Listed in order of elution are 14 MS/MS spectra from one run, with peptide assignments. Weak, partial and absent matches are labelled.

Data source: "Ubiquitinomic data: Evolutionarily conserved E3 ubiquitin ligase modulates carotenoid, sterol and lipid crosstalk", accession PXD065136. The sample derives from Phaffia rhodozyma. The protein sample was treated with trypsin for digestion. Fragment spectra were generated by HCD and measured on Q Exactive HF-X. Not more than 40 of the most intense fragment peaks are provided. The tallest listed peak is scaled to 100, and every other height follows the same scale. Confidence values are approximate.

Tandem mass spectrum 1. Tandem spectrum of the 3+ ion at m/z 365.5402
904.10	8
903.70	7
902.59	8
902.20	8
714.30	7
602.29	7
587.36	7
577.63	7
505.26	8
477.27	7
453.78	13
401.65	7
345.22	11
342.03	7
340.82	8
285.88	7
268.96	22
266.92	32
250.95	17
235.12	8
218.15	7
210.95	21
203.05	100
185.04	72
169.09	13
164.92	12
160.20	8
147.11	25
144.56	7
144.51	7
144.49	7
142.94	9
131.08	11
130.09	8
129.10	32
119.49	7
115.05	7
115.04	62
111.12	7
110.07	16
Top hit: no peptide assigned

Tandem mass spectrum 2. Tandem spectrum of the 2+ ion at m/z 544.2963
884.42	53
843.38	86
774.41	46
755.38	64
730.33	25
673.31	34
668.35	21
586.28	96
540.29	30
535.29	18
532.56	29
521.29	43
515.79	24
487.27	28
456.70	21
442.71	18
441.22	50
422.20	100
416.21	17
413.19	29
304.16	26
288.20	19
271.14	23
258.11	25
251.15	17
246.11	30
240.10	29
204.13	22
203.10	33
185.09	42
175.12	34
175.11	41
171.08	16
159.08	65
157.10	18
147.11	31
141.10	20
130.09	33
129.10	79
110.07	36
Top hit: QKEAERQAK (40%)
Interpreted peaks:
y_1	147.11
y_7²⁺	416.21
b_5	586.28
y_1-H2O	129.10
y_1-NH3	130.09
precursor-H2O²⁺	535.29

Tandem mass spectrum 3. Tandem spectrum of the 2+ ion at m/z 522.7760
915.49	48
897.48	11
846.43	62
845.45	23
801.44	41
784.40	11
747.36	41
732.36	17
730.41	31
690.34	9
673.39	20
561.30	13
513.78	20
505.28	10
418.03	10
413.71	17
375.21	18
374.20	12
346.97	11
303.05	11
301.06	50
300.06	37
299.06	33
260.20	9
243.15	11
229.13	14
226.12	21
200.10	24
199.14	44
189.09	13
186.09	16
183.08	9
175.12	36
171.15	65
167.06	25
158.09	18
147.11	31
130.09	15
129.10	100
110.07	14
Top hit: AQIDK[GG]EAR (65%)
Interpreted peaks:
y_1	175.12
y_5	732.36
y_6	845.45
b_2	200.10
y_1-NH3	158.09
y_2-NH3	229.13
b_2-NH3	183.08
Another precursor seems to contribute: KNAGPAGSTLK (2+), giving y_1 147.11, b_2 243.15, y_2 260.20, y_7 673.39, y_8 730.41, b_9 784.40, y_9 801.44, b_10 897.48, y_10 915.49

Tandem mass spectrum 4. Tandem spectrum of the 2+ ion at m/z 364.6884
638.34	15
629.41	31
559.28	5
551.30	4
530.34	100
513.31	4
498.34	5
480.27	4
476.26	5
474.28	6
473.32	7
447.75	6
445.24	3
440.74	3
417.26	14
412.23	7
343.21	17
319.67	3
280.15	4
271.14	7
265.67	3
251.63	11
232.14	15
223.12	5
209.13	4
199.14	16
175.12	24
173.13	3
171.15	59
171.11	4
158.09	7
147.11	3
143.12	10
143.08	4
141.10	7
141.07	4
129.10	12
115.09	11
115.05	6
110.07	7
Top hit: no reliable match

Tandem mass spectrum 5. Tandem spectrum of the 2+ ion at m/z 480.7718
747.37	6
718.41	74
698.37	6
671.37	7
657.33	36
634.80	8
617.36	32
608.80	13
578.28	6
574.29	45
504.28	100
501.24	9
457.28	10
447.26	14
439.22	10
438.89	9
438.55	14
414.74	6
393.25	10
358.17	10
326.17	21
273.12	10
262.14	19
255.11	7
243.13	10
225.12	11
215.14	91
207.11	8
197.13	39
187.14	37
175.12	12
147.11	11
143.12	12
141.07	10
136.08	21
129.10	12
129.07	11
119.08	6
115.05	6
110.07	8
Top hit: EITIK[GG]DK (90%)
Chemical formula: C41H73N11O15 | Precursor error: +0.3 ppm | Organism: Phaffia rhodozyma
Interpreted peaks:
y_1	147.11
y_2	262.14
y_3	504.28
y_4	617.36
y_5	718.41
b_2	243.13
y_1-H2O	129.10
b_2-H2O	225.12
b_3-H2O	326.17
a_2	215.14
internal K[GG]D	358.17
internal TIK[GG]	457.28

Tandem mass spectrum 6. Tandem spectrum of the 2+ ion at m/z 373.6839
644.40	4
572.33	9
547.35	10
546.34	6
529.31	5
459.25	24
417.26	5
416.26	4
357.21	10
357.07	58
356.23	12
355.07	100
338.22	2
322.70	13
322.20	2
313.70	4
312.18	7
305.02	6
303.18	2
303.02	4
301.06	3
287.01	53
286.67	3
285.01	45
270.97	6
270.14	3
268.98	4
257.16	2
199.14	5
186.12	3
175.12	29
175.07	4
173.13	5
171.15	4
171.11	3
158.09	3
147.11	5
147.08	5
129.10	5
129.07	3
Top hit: no confident match

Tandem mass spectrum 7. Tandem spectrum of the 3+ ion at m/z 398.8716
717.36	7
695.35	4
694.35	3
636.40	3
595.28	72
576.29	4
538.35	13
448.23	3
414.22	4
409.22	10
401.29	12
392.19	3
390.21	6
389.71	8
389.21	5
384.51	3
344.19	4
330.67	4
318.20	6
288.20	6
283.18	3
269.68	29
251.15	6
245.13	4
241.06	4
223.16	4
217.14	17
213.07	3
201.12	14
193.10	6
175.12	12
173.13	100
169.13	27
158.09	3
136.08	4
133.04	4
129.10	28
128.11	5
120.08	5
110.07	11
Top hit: no peptide assigned

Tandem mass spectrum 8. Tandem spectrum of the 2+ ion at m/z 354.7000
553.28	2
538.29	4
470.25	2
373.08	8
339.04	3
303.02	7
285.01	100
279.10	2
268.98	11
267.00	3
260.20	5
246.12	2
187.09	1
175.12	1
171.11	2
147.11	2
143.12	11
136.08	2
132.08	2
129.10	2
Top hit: none found

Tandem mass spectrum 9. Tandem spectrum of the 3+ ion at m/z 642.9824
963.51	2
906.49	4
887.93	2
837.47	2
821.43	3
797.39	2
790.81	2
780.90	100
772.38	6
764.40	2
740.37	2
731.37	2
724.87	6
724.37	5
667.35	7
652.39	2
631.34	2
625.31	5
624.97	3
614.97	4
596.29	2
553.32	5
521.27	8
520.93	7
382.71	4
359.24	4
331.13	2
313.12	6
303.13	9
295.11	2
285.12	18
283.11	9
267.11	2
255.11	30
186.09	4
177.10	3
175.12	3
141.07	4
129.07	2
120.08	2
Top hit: not identified

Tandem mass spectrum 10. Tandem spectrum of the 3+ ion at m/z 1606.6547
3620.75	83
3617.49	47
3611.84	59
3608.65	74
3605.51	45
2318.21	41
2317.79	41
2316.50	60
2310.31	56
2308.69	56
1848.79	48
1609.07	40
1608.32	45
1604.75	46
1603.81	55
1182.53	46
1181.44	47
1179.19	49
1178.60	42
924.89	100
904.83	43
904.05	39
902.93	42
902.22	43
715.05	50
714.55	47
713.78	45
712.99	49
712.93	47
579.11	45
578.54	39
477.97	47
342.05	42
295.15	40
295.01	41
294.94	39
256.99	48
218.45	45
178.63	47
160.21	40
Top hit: none found

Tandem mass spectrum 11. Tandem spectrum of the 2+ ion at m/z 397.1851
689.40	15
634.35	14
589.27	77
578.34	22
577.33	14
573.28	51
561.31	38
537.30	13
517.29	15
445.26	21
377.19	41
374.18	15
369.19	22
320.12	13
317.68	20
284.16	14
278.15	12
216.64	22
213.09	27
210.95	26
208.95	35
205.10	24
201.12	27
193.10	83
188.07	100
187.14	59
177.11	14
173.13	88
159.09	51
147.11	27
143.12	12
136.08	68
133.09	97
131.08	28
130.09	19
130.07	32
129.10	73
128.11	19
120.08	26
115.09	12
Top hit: no peptide assigned

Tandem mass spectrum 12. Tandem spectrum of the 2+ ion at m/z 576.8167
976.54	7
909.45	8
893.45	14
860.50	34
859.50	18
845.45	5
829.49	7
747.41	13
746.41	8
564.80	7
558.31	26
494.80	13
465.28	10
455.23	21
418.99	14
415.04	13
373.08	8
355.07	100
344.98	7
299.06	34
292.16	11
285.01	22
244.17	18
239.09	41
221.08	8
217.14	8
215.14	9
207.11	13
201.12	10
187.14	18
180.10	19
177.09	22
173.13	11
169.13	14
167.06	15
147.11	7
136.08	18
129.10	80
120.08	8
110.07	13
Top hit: no confident match

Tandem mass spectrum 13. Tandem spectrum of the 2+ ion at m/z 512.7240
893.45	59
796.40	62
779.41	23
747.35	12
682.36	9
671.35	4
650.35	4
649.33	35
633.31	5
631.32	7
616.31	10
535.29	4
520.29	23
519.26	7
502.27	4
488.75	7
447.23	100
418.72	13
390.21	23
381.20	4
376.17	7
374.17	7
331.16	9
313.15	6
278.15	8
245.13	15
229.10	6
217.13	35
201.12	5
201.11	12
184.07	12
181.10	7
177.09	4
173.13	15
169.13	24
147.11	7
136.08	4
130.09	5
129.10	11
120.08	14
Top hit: TVADC[Carbamidomethyl]FPGSA (70%)
Interpreted peaks:
y_2	177.09
y_4	331.16
b_2	201.12
y_4-H2O	313.15
a_2	173.13
Imm-F	120.08

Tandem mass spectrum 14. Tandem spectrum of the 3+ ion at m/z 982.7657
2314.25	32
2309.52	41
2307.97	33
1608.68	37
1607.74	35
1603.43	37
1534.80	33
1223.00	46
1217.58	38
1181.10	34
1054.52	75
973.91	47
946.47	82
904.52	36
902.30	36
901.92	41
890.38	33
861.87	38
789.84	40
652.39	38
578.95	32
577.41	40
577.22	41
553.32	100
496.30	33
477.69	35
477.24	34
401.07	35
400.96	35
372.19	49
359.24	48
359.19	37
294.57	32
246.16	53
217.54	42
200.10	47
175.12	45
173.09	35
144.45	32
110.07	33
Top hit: no reliable match